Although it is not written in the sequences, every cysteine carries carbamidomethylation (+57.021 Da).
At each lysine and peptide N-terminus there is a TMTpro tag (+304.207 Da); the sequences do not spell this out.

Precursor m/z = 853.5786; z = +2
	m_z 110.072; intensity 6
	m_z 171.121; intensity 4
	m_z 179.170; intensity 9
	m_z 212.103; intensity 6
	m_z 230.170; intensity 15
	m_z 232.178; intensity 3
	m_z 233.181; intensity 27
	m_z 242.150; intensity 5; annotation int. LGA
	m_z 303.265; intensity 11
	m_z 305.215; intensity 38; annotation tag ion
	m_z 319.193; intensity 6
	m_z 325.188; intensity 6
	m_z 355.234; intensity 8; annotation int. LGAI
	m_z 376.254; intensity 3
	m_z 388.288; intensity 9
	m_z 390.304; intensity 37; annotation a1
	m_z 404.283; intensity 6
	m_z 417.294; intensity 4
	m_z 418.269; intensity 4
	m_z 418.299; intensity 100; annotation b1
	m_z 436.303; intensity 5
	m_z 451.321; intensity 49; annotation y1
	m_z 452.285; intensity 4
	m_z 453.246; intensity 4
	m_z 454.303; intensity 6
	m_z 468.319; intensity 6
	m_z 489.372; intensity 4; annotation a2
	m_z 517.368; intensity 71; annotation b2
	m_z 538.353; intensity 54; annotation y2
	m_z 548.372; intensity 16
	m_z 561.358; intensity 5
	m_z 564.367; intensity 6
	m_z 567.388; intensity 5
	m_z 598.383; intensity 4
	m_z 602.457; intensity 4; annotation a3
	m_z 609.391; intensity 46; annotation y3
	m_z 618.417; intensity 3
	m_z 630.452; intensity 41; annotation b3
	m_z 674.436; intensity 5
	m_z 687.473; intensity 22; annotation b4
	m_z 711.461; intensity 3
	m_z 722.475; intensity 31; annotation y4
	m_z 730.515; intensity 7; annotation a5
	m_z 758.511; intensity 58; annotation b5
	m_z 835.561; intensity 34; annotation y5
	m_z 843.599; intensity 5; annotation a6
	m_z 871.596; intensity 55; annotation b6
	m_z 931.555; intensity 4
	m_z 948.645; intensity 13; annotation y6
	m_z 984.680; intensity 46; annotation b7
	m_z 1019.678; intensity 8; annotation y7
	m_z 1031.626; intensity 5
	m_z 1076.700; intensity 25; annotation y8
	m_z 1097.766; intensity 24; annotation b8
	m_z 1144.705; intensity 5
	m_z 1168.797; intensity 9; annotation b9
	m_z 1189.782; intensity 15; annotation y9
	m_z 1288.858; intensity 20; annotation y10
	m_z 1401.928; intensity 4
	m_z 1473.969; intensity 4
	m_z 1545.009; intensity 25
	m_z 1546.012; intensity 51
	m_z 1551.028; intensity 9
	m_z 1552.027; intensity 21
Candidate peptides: {"IVLGAILLASK": "firm"}
Molecular formula: C68[13C]14H146N14[15N]4O19
Theoretical neutral mass: 1705.1363 Da
Mass error: +3.7 ppm
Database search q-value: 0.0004
Order not fixed by the main ion series: none

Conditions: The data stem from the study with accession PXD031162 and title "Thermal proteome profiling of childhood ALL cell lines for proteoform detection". The material is from Homo sapiens. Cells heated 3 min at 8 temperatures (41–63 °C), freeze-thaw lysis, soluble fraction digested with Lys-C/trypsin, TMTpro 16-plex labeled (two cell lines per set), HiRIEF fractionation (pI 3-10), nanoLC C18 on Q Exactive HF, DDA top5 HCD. Recorded for this sample: material: cells; health: childhood B cell precursor acute lymphoblastic leukemia; extract: soluble protein after heat treatment; fraction: 56. The peptides come from proteins digested with trypsin. Setup: Q Exactive HF, HCD.